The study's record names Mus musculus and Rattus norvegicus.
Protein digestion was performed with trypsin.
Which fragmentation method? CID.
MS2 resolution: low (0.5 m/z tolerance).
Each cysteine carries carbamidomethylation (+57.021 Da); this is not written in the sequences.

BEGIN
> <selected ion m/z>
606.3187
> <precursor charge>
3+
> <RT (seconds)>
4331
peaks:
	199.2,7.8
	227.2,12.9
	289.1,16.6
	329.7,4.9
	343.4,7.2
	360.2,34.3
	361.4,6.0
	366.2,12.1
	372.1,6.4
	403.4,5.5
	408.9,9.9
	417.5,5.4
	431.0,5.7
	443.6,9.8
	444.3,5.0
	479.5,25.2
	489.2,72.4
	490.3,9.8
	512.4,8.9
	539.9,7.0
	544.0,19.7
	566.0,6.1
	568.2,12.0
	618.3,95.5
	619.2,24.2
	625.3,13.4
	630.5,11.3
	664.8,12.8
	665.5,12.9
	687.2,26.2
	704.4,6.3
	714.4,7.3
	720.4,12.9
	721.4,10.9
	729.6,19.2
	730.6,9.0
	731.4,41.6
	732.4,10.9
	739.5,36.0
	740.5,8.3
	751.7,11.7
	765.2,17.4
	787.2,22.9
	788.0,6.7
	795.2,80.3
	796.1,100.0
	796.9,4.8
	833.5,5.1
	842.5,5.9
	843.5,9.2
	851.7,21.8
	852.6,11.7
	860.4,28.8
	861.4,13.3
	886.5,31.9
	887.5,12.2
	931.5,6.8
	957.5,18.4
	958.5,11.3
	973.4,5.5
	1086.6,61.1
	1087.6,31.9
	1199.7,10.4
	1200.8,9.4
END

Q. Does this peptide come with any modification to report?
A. Nope.

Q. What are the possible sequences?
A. IILGDINFAEIEEANR
Certainty: 99%

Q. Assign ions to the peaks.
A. 796.1 y14++, 618.3 y5+, 489.2 y4+, 1086.6 b10+, 731.4 y6+, 739.5 y13++ or b7+, 360.2 y3+, 886.5 b8+, 1087.6 b10+ isotope, 860.4 y7+, 479.5 b9++, 619.2 y5+ isotope, 544.0 b10++, 729.6 b13++, 957.5 b9+, 765.2 b14++, 289.1 y2+, 625.3 b6+, 861.4 y7+ isotope, 720.4 b13-H2O++, 227.2 b2+, 664.8 b12++, 887.5 b8+ isotope, 366.2 y6++, 958.5 b9+ isotope, 732.4 y6+ isotope, 1199.7 b11+, 443.6 b8++, 490.3 y4+ isotope, 1200.8 b11+ isotope, 843.5 y15-H2O++ or y7-NH3+, 512.4 b5+, 199.2 a2+, 714.4 y6-NH3+, 539.9 y9++, 931.5 y8+, 361.4 y3+ isotope, 842.5 y7-H2O+, 431.0 y7++